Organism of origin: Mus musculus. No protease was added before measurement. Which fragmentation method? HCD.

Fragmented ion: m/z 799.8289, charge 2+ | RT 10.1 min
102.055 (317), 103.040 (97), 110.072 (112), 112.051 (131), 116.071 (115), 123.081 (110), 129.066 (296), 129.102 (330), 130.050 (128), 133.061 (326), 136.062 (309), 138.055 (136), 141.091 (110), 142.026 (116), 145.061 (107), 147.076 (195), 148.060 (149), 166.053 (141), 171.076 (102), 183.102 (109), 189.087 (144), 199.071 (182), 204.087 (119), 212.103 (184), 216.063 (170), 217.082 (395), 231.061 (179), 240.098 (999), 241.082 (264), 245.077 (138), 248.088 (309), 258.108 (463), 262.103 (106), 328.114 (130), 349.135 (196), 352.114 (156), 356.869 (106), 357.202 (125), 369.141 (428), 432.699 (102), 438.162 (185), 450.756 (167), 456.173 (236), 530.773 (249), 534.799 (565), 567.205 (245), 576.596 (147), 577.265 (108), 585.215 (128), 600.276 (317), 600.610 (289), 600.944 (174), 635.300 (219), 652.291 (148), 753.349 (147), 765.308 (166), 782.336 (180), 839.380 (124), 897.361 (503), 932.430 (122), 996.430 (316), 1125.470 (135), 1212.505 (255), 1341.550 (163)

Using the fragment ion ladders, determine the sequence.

The precursor, m/z 799.8289 with charge state 2+, has neutral mass 1597.643 Da.

y-ion series, C-terminus onward, starting at 19.018 (water plus a proton):
y1 133.061: +114.043 = N
y2 248.088: +115.027 = D
y3 349.135: +101.047 = T
y? 635.300: +286.165 = a gap (residues unknown)
y? 782.336: +147.036 = M(+15.99)
y? 897.361: +115.025 = D
y? 996.430: +99.069 = V
y? 1125.470: +129.040 = E
y? 1212.505: +87.035 = S
y? 1341.550: +129.045 = E
Mass difference, last y ion to MH+: 257.10 = a gap that may be A + W, or E + Q (this step gives no order)

Together the steps give <257.10>ESEVDM[Oxidation]<286.165>TDN, with each open stretch written as its mass.

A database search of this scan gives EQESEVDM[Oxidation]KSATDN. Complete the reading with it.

EQ accounts for the 257.10 gap (calc. 257.101).
KSA accounts for the 286.165 gap (calc. 286.164).
Calculated mass 1597.641 Da; observed 1597.643 Da.

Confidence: secure, 99%
Marked peaks: 102.055: a1+; 133.061: y1+; 189.087: ES-CO internal; 199.071: ES-H2O internal; 217.082: ES internal; 231.061: y2-NH3+; 240.098: b2-H2O+; 241.082: b2-NH3+; 248.088: y2+; 258.108: b2+; 349.135: y3+; 369.141: b3-H2O+; 456.173: b4-H2O+; 585.215: b5-H2O+; 635.300: y6+; 765.308: y7-NH3+; 782.336: y7+; 897.361: y8+; 932.430: y9-CH4SO+; 996.430: y9+; 1125.470: y10+; 1212.505: y11+; 1341.550: y12+